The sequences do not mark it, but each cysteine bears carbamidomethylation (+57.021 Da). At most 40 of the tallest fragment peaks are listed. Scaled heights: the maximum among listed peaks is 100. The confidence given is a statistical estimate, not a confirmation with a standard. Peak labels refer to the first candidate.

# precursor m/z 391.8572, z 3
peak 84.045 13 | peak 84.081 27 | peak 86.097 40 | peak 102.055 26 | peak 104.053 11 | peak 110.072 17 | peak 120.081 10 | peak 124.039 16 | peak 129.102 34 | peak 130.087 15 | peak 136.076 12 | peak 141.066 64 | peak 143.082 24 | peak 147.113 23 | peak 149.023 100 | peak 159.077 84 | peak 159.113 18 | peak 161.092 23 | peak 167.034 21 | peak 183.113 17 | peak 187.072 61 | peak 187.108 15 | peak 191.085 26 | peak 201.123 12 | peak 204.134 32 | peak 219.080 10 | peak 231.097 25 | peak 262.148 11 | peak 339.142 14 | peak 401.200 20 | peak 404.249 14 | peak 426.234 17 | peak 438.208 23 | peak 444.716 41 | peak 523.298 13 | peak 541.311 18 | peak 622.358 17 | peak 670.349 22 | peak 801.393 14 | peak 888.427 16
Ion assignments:
m/z 147.113: y1 +K
m/z 204.134: y2 +G
m/z 404.249: y4 +TV
m/z 541.311: y5 +H
m/z 670.349: y6 +E
m/z 801.393: y7 +M
m/z 401.200: y7++
m/z 888.427: y8 +S
m/z 444.716: y8++
m/z 187.072: b2 +GE
m/z 129.102: y1-H2O
m/z 130.087: y1-NH3
m/z 187.108: y2-NH3
m/z 523.298: y5-H2O
m/z 159.077: a2
m/z 183.113: internal-TV-H2O
m/z 191.085: internal-SM-CO
m/z 201.123: internal-TV
m/z 219.080: internal-SM
m/z 84.045: E-H2O immonium
m/z 84.081: K-NH3 immonium
m/z 102.055: E immonium
m/z 104.053: M immonium
m/z 110.072: H immonium
Proposed sequence: GEVSMEHTVGK (99%)
Mods: none; Elemental formula: C48H80N14O18S; Matched intensity: 57%; Backbone bonds with an ion: 8 of 10; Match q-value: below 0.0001; From protein: Voltage dependent anion channel (VDAC, D8LG27); Residues: 150-160; Protein's organism: Ectocarpus siliculosus; Stretches of unproven order: G1-E2, T8-V9

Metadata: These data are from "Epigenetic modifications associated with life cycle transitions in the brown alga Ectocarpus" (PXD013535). The sample under study is from Ectocarpus siliculosus. Experimental condition: strain: Ec32; material: histones from isolated nuclei; extract: acid-extracted histones, SDS-PAGE gel band, protease digest. Protein digestion was performed with trypsin. For these measurements the instrument was Q Exactive HF-X and fragmentation was done by HCD.